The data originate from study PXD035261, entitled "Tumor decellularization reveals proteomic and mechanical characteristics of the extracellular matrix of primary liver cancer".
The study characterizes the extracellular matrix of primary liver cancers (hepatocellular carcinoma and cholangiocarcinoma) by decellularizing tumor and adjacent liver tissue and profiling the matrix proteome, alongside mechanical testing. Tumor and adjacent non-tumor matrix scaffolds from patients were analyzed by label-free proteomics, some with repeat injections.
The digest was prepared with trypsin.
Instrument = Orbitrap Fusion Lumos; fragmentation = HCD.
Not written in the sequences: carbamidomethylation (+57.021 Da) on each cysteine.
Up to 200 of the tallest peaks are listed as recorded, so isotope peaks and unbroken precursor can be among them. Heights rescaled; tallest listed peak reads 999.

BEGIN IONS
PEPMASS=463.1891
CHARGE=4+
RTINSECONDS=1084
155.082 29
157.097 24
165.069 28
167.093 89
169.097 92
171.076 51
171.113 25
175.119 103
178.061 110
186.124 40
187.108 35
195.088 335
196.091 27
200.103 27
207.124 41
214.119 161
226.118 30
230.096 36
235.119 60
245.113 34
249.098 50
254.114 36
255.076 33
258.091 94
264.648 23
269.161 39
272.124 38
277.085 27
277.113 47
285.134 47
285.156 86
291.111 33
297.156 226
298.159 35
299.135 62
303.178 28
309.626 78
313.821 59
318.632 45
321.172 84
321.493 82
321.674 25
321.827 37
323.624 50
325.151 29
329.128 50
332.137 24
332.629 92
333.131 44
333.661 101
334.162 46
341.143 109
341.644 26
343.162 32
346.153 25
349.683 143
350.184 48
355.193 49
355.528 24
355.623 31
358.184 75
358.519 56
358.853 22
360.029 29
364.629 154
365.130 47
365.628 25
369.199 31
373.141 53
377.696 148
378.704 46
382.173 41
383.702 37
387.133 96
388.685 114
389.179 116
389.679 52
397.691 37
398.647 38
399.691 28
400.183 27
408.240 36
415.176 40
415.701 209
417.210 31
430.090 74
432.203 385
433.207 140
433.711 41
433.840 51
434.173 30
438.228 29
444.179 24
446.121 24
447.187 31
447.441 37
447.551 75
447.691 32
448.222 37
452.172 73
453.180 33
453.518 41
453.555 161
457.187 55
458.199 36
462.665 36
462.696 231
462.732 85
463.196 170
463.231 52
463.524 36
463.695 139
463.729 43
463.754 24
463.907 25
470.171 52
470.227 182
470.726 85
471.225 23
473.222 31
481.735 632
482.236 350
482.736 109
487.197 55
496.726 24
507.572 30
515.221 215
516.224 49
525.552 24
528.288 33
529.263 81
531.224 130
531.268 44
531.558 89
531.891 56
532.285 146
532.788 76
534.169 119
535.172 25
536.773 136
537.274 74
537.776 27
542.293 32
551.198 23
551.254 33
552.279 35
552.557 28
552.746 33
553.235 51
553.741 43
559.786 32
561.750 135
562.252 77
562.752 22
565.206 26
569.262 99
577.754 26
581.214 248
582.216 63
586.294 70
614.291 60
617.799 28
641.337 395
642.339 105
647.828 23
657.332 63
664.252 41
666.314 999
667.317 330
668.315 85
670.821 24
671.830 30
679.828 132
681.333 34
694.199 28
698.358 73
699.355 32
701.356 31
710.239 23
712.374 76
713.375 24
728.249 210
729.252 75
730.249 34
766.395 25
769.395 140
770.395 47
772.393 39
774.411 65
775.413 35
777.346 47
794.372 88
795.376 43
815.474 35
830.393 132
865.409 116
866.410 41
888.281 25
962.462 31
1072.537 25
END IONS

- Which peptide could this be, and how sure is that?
  1) GHPCEM(ox)CPAQPHPCR (99%)

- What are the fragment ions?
  167.093: a2; 169.097: internal-PA; 175.119: y1; 195.088: b2; 196.091: b2 isotope; 200.103: internal-AQ; 207.124: internal-HP-CO; 226.118: internal-QP; 230.096: internal-PC-CO; 235.119: internal-HP; 258.091: internal-PC; 277.085: internal-EM(ox); 285.134: y4++; 291.111: b5++; 297.156: internal-PAQ; 298.159: internal-PAQ isotope; 321.493: y8+++; 321.827: y8+++ isotope; 325.151: y5-NH3++; 329.128: internal-CPA; 333.661: y5++; 334.162: y5++ isotope; 355.623: b6-H2O++; 364.629: b6++; 365.130: b6++ isotope; 365.628: b6++ 2nd isotope; 387.133: internal-PCE; 389.179: y6-NH3++; 389.679: y6-NH3++ isotope; 397.691: y6++; 415.176: y3-NH3; 432.203: y3; 433.207: y3 isotope; 447.187: prec-CH4SO++++; 447.441: prec-CH4SO++++ isotope; 447.691: prec-CH4SO++++ 2nd isotope; 452.172: b4; 457.187: internal-CPAQ; 473.222: y8-NH3++; 481.735: y8++; 482.236: y8++ isotope; 482.736: y8++ 2nd isotope; 531.268: internal-PAQPH; 534.169: internal-PCEM(ox); 535.172: internal-PCEM(ox) isotope; 551.254: y4-H2O; 552.557: y13+++; 553.235: y9-NH3++; 553.741: y9-NH3++ isotope; 561.750: y9++; 562.252: y9++ isotope; 562.752: y9++ 2nd isotope; 569.262: y4; 581.214: b5; 582.216: b5 isotope; 664.252: b6-CH4SO; 666.314: y5; 667.317: y5 isotope; 668.315: y5 2nd isotope; 694.199: internal-PCEM(ox)C; 710.239: b6-H2O; 728.249: b6; 729.252: b6 isotope; 730.249: b6 2nd isotope; 777.346: y6-NH3; 794.372: y6; 795.376: y6 isotope; 865.409: y7; 866.410: y7 isotope; 888.281: b7; 962.462: y8